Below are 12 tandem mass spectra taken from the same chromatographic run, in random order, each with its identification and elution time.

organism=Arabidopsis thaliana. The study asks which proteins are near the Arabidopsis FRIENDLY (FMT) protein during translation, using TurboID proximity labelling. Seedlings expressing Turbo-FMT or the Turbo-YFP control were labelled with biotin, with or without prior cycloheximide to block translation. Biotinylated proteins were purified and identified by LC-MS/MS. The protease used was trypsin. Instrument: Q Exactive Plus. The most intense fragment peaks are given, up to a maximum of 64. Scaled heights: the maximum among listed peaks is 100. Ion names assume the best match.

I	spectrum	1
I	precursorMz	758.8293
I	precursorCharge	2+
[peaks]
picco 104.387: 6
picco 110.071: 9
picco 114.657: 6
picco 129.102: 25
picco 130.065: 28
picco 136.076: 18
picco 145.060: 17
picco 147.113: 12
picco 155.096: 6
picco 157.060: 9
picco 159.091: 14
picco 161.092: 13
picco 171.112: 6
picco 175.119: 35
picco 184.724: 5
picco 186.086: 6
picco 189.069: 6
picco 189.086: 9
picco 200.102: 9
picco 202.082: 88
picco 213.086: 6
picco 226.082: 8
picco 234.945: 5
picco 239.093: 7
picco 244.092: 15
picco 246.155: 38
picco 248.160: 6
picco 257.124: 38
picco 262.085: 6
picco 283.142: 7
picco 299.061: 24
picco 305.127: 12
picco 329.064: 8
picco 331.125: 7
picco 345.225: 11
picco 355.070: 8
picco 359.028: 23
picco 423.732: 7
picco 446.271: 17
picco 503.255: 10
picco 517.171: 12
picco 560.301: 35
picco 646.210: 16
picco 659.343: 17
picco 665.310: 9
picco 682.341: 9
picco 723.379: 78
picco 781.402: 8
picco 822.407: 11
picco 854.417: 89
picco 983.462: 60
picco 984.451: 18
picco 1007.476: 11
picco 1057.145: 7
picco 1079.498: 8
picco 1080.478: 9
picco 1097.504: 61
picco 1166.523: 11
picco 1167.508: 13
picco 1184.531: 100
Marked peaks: 175.119 = y(1), 246.155 = y(2), 345.225 = y(3), 446.271 = y(4), 723.379 = y(6), 854.417 = y(7), 983.462 = y(8), 1097.504 = y(9), 1184.531 = y(10), 145.060 = b(2), 202.082 = b(3), 1079.498 = y(9)-18, 1080.478 = y(9)-17, 1166.523 = y(10)-18, 1167.508 = y(10)-17, 517.171 = b(6)-17, 646.210 = b(7)-17, 171.112 = int VA, 189.069 = int GM, 226.082 = int NE-18, 244.092 = int NE, 331.125 = int SNE, 136.076 = imm. Y
Peptide candidates: {"SGGMSNEMYNTVAR": "firm"}
RT (min): 74.2

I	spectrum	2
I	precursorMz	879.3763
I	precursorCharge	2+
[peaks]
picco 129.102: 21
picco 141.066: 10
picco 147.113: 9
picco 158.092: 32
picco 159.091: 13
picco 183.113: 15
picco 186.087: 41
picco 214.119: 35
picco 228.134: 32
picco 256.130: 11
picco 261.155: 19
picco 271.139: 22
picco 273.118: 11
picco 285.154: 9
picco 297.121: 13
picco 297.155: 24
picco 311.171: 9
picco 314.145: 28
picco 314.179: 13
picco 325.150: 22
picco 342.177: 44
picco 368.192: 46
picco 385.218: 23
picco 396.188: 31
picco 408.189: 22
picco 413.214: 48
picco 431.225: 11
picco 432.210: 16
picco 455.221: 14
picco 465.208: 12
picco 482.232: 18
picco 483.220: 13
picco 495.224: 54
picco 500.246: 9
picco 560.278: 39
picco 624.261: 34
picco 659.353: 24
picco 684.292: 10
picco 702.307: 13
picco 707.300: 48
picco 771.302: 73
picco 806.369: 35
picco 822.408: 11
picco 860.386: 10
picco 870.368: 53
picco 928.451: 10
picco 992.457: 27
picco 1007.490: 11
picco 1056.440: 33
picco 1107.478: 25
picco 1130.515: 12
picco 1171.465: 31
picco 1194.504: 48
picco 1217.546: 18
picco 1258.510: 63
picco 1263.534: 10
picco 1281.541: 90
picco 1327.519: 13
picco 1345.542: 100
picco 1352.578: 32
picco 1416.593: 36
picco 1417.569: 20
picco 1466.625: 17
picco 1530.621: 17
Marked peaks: 147.113 = y(1), 261.155 = y(2), 408.189 = y(3), 495.224 = y(4), 624.261 = y(5), 771.302 = y(6), 870.368 = y(7), 1056.440 = y(8), 1171.465 = y(9), 1258.510 = y(10), 1345.542 = y(11), 1530.621 = y(13), 228.134 = b(3), 342.177 = b(4), 413.214 = b(5), 500.246 = b(6), 702.307 = b(8), 1263.534 = b(12), 129.102 = y(1)-18, 431.225 = y(4)-64, 707.300 = y(6)-64, 806.369 = y(7)-64, 992.457 = y(8)-64, 1107.478 = y(9)-64, 1194.504 = y(10)-64, 1281.541 = y(11)-64, 1327.519 = y(11)-18, 1352.578 = y(12)-64, 1466.625 = y(13)-64, 325.150 = b(4)-17, 396.188 = b(5)-17, 482.232 = b(6)-18, 483.220 = b(6)-17, 684.292 = b(8)-18, 385.218 = a(5), 158.092 = int NA-28, 186.087 = int NA, 214.119 = int VN, 271.139 = int GVN, 273.118 = int NAS, 285.154 = int VNA, 159.091 = imm. W
Peptide candidates: {"AGVNASSDWVM(+15.99)ESM(+15.99)NK": "firm"}
RT (min): 74.8

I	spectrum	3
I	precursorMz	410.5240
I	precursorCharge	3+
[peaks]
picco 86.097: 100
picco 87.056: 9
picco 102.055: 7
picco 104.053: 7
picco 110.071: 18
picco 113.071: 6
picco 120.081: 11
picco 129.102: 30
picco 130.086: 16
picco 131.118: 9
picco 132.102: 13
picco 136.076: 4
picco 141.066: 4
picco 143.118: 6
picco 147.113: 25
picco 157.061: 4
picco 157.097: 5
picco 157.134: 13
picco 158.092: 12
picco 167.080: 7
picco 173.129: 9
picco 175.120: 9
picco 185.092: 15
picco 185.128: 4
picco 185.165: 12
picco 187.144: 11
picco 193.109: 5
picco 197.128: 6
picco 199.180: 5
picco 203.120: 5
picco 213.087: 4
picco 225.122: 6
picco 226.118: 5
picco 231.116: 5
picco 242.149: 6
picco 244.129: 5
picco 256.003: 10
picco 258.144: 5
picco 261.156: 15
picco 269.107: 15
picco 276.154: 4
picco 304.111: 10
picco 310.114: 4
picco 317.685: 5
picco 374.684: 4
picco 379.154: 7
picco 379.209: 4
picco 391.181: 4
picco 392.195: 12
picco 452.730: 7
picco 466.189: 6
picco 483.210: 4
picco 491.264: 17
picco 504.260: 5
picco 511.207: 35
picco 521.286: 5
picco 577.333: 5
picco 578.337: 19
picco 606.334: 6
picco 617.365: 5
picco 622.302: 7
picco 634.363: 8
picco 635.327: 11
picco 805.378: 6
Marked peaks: 147.113 = y(1), 261.156 = y(2), 392.195 = y(3), 491.264 = y(4), 622.302 = y(5), 269.107 = b(2), 511.207 = b(4), 129.102 = y(1)-18, 130.086 = y(1)-17, 244.129 = y(2)-17, 379.154 = b(3)-18, 483.210 = a(4), 87.056 = imm. N, 104.053 = imm. M, 110.071 = imm. H
Peptide candidates: {"HMQNPMVMNK": "firm"}
RT (min): 54.3

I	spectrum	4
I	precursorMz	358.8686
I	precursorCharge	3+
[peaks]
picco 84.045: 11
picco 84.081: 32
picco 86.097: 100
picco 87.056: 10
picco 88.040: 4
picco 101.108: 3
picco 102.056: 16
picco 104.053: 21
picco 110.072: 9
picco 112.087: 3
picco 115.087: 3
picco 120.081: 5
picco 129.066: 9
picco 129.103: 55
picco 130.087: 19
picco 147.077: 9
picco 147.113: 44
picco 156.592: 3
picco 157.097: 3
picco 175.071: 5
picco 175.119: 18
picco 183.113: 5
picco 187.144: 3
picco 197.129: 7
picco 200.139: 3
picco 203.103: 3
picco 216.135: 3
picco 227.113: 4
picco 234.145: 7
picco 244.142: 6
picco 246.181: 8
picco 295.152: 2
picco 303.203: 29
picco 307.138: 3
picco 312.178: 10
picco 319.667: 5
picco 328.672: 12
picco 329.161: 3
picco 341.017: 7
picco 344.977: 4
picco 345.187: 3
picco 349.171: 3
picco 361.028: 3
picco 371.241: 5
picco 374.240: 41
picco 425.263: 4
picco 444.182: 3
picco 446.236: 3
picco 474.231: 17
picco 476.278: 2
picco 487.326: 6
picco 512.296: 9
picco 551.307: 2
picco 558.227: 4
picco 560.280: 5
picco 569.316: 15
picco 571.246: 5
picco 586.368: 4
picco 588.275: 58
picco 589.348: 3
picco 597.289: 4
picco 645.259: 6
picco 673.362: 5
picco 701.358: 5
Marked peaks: 147.113 = y(1), 246.181 = y(2), 303.203 = y(3), 374.240 = y(4), 487.326 = y(5), 244.142 = b(2), 345.187 = b(3), 474.231 = b(4), 588.275 = b(5), 701.358 = b(6), 129.103 = y(1)-18, 130.087 = y(1)-17, 227.113 = b(2)-17, 571.246 = b(5)-17, 446.236 = a(4), 560.280 = a(5), 673.362 = a(6), 129.066 = int AG, 157.097 = int GV, 84.045 = imm. E-18, 84.081 = imm. K-17, 86.097 = imm. L/I, 87.056 = imm. N, 101.108 = imm. K, 102.056 = imm. E, 112.087 = imm. R-17
Peptide candidates: {"SRTENIAGVK": "firm"}
RT (min): 32.8

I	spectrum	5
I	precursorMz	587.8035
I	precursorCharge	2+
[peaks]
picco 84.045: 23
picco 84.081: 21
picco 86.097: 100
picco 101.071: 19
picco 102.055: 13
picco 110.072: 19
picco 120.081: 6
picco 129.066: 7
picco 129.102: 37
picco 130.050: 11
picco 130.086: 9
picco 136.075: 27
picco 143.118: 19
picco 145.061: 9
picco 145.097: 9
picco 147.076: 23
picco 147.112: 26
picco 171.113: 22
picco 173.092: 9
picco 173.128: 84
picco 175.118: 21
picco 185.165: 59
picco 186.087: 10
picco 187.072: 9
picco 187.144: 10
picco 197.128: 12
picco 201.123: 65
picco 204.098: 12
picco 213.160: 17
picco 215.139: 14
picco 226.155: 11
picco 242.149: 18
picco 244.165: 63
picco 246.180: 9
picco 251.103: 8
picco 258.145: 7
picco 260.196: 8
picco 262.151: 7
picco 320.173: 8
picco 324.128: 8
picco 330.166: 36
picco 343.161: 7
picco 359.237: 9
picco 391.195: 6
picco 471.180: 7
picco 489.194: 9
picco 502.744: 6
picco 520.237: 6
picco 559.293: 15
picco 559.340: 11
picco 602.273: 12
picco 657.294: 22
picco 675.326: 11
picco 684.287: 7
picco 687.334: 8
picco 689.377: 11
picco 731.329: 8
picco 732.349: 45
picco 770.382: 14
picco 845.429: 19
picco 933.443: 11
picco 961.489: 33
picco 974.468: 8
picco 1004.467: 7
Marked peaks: 147.112 = y(1), 244.165 = y(2), 675.326 = y(7), 732.349 = y(8), 845.429 = y(9), 974.468 = y(10), 201.123 = b(2), 330.166 = b(3), 129.102 = y(1)-18, 130.086 = y(1)-17, 226.155 = y(2)-18, 173.128 = a(2), 258.145 = int IGS, 84.045 = imm. E-18, 84.081 = imm. K-17, 86.097 = imm. L/I, 102.055 = imm. E
Peptide candidates: {"SLEIGSGTADPK": "firm"}
RT (min): 56.7

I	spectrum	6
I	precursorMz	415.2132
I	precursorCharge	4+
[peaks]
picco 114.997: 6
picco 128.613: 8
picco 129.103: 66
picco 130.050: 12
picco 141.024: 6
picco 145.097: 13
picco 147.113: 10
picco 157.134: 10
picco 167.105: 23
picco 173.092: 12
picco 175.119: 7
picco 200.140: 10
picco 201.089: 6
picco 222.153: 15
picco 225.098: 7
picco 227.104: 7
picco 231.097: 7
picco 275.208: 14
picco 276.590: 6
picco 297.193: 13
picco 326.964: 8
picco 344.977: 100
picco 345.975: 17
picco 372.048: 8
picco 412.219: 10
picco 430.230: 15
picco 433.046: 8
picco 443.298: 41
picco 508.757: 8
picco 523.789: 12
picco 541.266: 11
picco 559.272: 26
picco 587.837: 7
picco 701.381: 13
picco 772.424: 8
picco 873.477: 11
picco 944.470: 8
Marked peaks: 147.113 = y(1), 275.208 = y(2), 443.298 = y(4), 222.153 = y(4)^2, 701.381 = y(6), 772.424 = y(7), 873.477 = y(8), 430.230 = b(4), 559.272 = b(5), 129.103 = y(1)-18, 412.219 = b(4)-18, 541.266 = b(5)-18, 297.193 = int PAK
Peptide candidates: {"KTEAEPETAEEPAKK": "firm"}
RT (min): 28.3

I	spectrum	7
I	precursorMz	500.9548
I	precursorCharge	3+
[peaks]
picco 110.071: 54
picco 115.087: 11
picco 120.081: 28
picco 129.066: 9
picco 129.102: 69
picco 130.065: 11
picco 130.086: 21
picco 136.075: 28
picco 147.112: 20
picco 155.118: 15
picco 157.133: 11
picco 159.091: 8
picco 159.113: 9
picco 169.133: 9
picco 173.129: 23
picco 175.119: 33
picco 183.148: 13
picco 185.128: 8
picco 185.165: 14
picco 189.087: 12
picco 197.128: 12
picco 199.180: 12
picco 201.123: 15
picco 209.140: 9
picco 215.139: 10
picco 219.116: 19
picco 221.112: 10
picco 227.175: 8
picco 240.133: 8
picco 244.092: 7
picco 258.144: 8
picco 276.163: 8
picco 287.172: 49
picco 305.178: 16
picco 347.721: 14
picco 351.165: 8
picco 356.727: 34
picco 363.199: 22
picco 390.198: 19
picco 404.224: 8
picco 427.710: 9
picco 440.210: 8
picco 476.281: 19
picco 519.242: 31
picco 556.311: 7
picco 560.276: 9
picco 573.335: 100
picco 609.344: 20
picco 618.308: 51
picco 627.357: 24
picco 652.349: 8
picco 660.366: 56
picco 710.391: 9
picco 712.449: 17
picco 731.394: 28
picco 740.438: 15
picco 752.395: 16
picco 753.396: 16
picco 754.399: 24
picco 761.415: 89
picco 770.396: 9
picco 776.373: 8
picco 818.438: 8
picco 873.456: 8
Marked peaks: 175.119 = y(1), 276.163 = y(2), 363.199 = y(3), 476.281 = y(4), 573.335 = y(5), 287.172 = y(5)^2, 660.366 = y(6), 761.415 = y(7), 627.357 = b(6), 740.438 = b(7), 556.311 = y(5)-17, 609.344 = b(6)-18, 305.178 = b(6)-18^2, 712.449 = a(7)
Peptide candidates: {"RKPSASITSPLSTR": "firm"}
Likely interfering peptide: EKELQAAIVENEK (3+), giving 147.112 = y(1), 258.144 = b(2), 390.198 = y(3), 519.242 = y(4), 618.308 = y(5), 731.394 = y(6)
RT (min): 62.2

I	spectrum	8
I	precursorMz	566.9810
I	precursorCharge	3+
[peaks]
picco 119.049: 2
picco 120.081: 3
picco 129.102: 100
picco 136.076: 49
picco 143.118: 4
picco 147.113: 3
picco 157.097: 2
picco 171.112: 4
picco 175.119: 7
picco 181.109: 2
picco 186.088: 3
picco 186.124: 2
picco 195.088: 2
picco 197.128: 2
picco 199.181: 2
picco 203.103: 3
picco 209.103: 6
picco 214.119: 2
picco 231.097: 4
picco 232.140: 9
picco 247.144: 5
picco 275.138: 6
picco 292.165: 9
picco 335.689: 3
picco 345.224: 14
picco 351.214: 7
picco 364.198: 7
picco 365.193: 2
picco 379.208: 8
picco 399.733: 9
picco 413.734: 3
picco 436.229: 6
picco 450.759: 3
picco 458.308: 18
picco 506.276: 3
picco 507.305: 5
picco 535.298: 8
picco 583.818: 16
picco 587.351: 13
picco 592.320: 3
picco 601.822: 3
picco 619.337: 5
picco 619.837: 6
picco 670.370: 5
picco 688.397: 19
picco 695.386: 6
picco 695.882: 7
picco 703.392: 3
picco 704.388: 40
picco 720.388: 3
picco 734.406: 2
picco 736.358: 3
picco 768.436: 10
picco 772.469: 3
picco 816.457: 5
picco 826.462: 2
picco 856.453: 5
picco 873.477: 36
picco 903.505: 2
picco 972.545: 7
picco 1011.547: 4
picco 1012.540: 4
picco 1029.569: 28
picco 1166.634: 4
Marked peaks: 175.119 = y(1), 232.140 = y(2), 345.224 = y(3), 458.308 = y(4), 587.351 = y(5), 688.397 = y(6), 816.457 = y(7), 873.477 = y(8), 972.545 = y(9), 1029.569 = y(10), 1166.634 = y(11), 583.818 = y(11)^2, 619.337 = y(12)^2, 704.388 = y(14)^2, 768.436 = y(15)^2, 292.165 = b(2), 670.370 = b(6), 335.689 = b(6)^2, 364.198 = b(7)^2, 826.462 = b(8), 413.734 = b(8)^2, 1011.547 = b(10), 506.276 = b(10)^2, 734.406 = b(14)^2, 856.453 = y(8)-17, 1012.540 = y(10)-17, 695.386 = y(14)-18^2, 695.882 = y(14)-17^2, 275.138 = b(2)-17, 129.102 = int GV-28, 143.118 = int GI-28, 157.097 = int GV, 171.112 = int GI, 181.109 = int AH-28, 186.088 = int GQ, 186.124 = int KG, 195.088 = int HG, 203.103 = int TE-28, 209.103 = int AH, 214.119 = int GVG, 231.097 = int TE, 365.193 = int AHGV, 379.208 = int GIAH, 136.076 = imm. Y, 619.837 = y(12)^2 13C
Peptide candidates: {"YKGIAHGVGQTEILGR": "firm"}
RT (min): 85.3

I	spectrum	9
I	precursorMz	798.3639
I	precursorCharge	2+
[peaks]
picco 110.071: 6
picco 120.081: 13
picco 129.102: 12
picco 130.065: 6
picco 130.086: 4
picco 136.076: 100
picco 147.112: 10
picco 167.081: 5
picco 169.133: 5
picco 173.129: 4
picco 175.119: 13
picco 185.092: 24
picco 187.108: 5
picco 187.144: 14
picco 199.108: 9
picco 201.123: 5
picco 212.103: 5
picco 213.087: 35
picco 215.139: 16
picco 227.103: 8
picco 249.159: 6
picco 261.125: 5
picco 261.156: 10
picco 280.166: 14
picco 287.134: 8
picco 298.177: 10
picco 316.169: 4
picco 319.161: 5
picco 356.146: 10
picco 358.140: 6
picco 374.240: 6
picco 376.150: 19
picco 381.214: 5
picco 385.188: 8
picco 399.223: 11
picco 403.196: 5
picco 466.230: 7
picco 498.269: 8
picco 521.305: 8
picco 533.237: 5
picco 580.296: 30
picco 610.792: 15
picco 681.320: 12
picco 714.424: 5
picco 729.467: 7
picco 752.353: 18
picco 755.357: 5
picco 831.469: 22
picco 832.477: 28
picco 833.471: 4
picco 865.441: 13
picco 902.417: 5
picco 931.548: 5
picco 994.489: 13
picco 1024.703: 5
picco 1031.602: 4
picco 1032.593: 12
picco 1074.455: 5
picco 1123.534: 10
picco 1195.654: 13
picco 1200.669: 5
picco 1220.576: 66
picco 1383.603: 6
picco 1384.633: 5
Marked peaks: 147.112 = y(1), 319.161 = y(3), 466.230 = y(4), 681.320 = y(6), 752.353 = y(7), 865.441 = y(8), 994.489 = y(9), 1123.534 = y(10), 1220.576 = y(11), 610.792 = y(11)^2, 213.087 = b(2), 376.150 = b(3), 129.102 = y(1)-18, 130.086 = y(1)-17, 358.140 = b(3)-18, 185.092 = a(2), 199.108 = int PE-28, 227.103 = int PE, 261.125 = int PY, 287.134 = int ASQ, 356.146 = int PEE, 120.081 = imm. F, 136.076 = imm. Y
Peptide candidates: {"DPYPEEIASQFGDK": "firm"}
RT (min): 111.8

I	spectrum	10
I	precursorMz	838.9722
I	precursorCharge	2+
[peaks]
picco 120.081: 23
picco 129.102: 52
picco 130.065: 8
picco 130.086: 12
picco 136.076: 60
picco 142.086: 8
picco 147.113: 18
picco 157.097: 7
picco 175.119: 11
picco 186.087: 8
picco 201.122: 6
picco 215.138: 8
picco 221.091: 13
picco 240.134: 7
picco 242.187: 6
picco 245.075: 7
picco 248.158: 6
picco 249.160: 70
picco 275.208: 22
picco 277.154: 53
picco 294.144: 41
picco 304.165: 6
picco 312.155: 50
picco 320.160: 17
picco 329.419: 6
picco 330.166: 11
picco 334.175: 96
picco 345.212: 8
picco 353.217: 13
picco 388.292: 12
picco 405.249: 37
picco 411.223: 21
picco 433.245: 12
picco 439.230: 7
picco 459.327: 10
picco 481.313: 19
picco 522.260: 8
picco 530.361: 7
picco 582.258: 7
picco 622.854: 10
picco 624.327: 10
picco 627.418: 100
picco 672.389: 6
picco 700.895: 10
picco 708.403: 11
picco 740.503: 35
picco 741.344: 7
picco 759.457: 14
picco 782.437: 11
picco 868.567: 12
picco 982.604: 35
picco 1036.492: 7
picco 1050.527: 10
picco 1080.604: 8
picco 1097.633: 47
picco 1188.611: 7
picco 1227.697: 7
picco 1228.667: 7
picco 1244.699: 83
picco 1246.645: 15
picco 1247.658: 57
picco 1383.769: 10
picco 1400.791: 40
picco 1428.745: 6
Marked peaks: 147.113 = y(1), 275.208 = y(2), 388.292 = y(3), 459.327 = y(4), 530.361 = y(5), 627.418 = y(6), 740.503 = y(7), 868.567 = y(8), 982.604 = y(9), 1097.633 = y(10), 1244.699 = y(11), 622.854 = y(11)^2, 672.389 = y(12)^2, 1400.791 = y(13), 700.895 = y(13)^2, 782.437 = y(14)^2, 277.154 = b(2), 334.175 = b(3), 433.245 = b(4), 1050.527 = b(9), 129.102 = y(1)-18, 130.086 = y(1)-17, 1080.604 = y(10)-17, 1383.769 = y(13)-17, 249.160 = a(2), 405.249 = a(4), 157.097 = int GV, 221.091 = int YG, 240.134 = int PAA, 242.187 = int LK, 304.165 = int GVF, 320.160 = int YGV, 353.217 = int LPAA, 481.313 = int PAALK, 120.081 = imm. F, 136.076 = imm. Y
Peptide candidates: {"IYGVFDNQLPAALKK": "firm"}
RT (min): 107.8

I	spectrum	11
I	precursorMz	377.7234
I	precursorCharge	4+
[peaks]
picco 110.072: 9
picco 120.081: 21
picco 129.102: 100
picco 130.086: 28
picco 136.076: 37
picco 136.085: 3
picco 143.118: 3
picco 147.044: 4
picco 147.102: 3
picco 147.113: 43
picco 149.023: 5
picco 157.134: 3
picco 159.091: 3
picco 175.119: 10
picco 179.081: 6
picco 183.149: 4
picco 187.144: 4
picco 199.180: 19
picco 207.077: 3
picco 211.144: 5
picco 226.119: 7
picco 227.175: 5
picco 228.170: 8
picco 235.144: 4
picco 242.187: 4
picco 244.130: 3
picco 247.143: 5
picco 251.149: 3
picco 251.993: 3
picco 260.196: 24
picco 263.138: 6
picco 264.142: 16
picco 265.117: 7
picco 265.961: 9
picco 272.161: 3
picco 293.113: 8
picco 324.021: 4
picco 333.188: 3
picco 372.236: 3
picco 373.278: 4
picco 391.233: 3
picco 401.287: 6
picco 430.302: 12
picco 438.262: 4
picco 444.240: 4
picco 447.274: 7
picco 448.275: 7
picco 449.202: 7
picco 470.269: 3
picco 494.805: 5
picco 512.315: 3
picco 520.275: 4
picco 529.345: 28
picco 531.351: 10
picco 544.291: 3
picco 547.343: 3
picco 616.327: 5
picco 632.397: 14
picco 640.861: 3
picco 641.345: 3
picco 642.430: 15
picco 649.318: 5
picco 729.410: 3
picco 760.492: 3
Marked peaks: 147.113 = y(1), 260.196 = y(2), 373.278 = y(3), 187.144 = y(3)^2, 430.302 = y(4), 531.351 = y(5), 632.397 = y(6), 760.492 = y(7), 438.262 = y(8)^2, 494.805 = y(9)^2, 640.861 = y(11)^2, 470.269 = y(12)^3, 228.170 = b(2), 391.233 = b(3), 520.275 = b(4), 129.102 = y(1)-18, 130.086 = y(1)-17, 242.187 = y(2)-18, 372.236 = y(7)-17^2, 211.144 = b(2)-17, 616.327 = b(5)-17, 272.161 = int TGL, 136.076 = imm. Y
Peptide candidates: {"VKYELDKTTGLIK": "firm"}
RT (min): 83.7

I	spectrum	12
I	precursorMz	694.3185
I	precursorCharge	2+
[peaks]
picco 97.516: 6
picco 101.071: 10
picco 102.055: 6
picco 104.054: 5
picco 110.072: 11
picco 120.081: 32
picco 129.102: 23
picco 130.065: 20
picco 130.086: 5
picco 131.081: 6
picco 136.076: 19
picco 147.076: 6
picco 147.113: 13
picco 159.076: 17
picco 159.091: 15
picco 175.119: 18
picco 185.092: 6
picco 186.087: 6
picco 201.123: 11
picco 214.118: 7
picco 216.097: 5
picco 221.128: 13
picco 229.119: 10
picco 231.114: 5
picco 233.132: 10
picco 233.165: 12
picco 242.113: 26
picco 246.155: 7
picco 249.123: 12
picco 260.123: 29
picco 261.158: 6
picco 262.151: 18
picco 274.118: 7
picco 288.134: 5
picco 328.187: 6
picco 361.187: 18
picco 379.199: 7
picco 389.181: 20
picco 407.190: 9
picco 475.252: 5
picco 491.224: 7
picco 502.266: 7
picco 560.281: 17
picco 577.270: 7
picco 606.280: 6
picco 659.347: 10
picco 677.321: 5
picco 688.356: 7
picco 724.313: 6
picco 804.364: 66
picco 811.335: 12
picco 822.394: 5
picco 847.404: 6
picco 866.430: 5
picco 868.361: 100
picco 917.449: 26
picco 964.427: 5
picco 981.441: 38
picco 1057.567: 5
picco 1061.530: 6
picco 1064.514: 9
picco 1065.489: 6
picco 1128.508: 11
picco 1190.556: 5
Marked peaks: 175.119 = y(1), 262.151 = y(2), 577.270 = y(4), 724.313 = y(5), 811.335 = y(6), 868.361 = y(7), 981.441 = y(8), 491.224 = y(8)^2, 1128.508 = y(9), 159.076 = b(2), 260.123 = b(3), 407.190 = b(4), 804.364 = y(7)-64, 917.449 = y(8)-64, 1064.514 = y(9)-64, 606.280 = y(10)-18^2, 242.113 = b(3)-18, 389.181 = b(4)-18, 502.266 = b(5)-18, 131.081 = a(2), 379.199 = a(4), 221.128 = int TF-28, 233.165 = int FL-28, 249.123 = int TF, 261.158 = int FL, 102.055 = imm. E, 104.054 = imm. M, 120.081 = imm. F, 159.091 = imm. W
Peptide candidates: {"TGTFLGSM(+15.99)WESR": "firm"}
RT (min): 94.7